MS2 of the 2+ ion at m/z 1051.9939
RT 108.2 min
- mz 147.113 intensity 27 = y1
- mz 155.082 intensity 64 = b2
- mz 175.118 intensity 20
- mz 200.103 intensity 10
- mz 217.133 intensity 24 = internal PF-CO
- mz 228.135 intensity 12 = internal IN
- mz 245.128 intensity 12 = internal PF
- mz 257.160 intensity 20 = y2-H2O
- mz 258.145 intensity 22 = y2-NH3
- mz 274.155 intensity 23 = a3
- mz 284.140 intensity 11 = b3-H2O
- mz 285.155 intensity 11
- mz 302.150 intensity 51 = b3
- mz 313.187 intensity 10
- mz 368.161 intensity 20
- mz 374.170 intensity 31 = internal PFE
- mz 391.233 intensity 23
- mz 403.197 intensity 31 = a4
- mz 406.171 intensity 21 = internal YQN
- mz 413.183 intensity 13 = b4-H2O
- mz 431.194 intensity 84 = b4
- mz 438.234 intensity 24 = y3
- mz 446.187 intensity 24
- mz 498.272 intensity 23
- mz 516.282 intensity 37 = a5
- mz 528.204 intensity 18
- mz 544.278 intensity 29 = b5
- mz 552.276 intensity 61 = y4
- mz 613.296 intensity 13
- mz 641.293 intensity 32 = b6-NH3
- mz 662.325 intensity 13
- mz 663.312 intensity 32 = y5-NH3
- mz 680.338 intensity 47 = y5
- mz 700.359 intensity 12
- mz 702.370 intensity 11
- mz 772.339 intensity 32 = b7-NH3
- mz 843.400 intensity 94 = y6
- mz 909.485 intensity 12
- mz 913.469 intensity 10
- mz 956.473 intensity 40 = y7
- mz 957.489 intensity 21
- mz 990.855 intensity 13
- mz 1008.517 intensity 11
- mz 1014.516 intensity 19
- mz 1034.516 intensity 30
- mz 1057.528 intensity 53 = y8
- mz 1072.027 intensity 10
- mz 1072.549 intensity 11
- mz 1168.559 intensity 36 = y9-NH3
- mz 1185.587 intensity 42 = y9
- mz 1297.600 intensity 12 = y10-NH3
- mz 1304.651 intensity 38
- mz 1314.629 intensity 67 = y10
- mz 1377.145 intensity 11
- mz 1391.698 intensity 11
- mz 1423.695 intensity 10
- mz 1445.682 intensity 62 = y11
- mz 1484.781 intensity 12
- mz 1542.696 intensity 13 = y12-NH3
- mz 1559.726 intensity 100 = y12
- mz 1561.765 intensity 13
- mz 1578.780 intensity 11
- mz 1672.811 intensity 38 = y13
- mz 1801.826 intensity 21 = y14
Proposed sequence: GPFEINMEQTLYQNYQK
Probability correct: 0.99
Other contenders: n/a
Molecular formula: C94H139N23O30S; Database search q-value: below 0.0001; Protein match: DNA replication licensing factor MCM2 (NEMVEDRAFT_v1g191344, A7SMI2); Taxon: Nematostella vectensis; Order taken from the database: G1-P2, Y15-Q16

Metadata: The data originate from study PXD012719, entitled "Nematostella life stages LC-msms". The sample was sourced from Nematostella vectensis. The proteins underwent trypsin digestion. Tandem mass spectra were obtained on Q Exactive by means of HCD fragmentation.